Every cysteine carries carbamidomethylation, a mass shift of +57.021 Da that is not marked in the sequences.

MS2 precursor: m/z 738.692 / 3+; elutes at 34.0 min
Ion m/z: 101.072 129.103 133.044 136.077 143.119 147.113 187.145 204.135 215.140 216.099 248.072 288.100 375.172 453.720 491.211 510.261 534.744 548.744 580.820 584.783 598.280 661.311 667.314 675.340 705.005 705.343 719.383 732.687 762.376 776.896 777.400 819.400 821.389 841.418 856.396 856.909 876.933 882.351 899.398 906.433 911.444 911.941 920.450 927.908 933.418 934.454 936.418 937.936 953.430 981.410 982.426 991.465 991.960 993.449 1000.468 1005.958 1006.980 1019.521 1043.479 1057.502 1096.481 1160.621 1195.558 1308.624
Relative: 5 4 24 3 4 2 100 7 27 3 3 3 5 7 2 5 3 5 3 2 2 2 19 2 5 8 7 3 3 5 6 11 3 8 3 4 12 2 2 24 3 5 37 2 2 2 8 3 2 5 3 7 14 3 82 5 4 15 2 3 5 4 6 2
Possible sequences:
  TLCSAEDRYVLSGSGREEGK 99%
Theoretical neutral mass: 2213.0383 Da
Intensity explained: 85%
Bonds covered: 16 of 19
Protein: DENN domain-containing protein 3 (DENND3, A2RUS2)
Residues: 1172-1191
Taxon: Homo sapiens
Annotation: y1-H2O+ (129.103), immonium C(cam) (133.044), immonium Y (136.077), y1+ (147.113), a2+ (187.145), y2+ (204.135), b2+ (215.140), internal-CS (248.072), b3+ (375.172), y9++ (453.720), y10++ (510.261), b9++ (548.744), b10++ (598.280), y18+++ (667.314), y6+ (675.340), y19+++ (705.005), y19+++ isotope (705.343), y13++ (719.383), p-H2O+++ (732.687), y7+ (762.376), y14++ (776.896), y14++ isotope (777.400), y8+ (819.400), y15++ (841.418), b16++ (876.933), y9+ (906.433), y17-H2O++ (911.444), y17-NH3++ (911.941), y17++ (920.450), b8+ (933.418), y18-H2O++ (991.465), y18-NH3++ (991.960), y18++ (1000.468), b18++ (1005.958), y10+ (1019.521), b9+ (1096.481), b10+ (1195.558), b11+ (1308.624)

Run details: The specimen is from Homo sapiens. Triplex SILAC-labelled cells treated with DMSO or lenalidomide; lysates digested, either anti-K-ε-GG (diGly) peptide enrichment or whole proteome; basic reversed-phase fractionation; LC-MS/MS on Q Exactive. Sample conditions: extract: whole proteome; method: triplex SILAC (light/medium/heavy), basic reversed-phase fractionation, Q Exactive; silac mix: light DMSO, medium lenalidomide 1 uM, heavy lenalidomide 10 uM; fraction: 17. Digestion of the proteins employed trypsin. Ion dissociation was performed by HCD.